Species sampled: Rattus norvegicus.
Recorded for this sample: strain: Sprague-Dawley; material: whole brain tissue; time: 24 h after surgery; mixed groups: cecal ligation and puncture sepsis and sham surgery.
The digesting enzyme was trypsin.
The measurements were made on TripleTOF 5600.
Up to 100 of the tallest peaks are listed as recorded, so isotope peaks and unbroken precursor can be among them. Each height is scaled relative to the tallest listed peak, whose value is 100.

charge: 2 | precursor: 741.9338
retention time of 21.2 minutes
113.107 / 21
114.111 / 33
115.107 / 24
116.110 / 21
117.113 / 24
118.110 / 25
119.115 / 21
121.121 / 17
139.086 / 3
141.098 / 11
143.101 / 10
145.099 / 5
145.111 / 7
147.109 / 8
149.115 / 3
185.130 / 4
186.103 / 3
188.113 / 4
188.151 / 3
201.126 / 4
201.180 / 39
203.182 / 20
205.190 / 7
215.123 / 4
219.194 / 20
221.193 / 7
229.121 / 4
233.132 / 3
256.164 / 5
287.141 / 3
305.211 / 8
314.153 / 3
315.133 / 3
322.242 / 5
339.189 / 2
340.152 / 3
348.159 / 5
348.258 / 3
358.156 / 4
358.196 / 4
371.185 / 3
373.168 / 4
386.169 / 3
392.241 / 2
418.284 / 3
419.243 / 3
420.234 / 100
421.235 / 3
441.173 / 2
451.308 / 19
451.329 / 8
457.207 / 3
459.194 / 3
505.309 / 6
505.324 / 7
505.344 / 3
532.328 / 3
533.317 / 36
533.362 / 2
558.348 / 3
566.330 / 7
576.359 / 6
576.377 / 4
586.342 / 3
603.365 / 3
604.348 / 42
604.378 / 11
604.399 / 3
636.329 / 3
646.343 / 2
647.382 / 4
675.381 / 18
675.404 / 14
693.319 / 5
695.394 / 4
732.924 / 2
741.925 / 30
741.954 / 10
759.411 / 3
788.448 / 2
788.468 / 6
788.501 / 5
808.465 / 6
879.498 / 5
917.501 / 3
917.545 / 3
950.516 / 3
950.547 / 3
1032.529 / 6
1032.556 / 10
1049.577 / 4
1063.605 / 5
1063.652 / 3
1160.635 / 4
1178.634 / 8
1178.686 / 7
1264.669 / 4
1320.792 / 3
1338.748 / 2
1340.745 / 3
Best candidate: (itraq8)-DLAALEDK(itraq8)
Confidence: almost certain
Could also be: none in contention
PTMs: an iTRAQ 8-plex tag on the N-terminus and an iTRAQ 8-plex tag on K8
Molecular formula: C51[13C]14H111N15[15N]2O21
Calculated monoisotopic mass: 1481.8551 Da
Share of listed intensity explained: 53%
Backbone bonds with an ion: 6 of 7
Measured neutral mass: 1481.853 Da
Order taken from the database: E6-D7
Peak identities: 420.234 b1, 604.348 b3, 533.317 b2, 114.111 reporter, 118.110 reporter, 117.113 reporter, 115.107 reporter, 113.107 reporter, 119.115 reporter, 116.110 reporter, 451.308 y1, 121.121 reporter, 675.404 b4, 1032.556 b7, 305.211 whole tag, 505.324 a2, 576.359 a3, 808.465 y4, 788.468 b5, 879.498 y5, 256.164 int. LAA, 695.394 y3, 586.342 b3-H2O, 532.328 y7++, 950.547 y6, 421.235 b1 isotope, 392.241 a1, 732.924 precursor-H2O++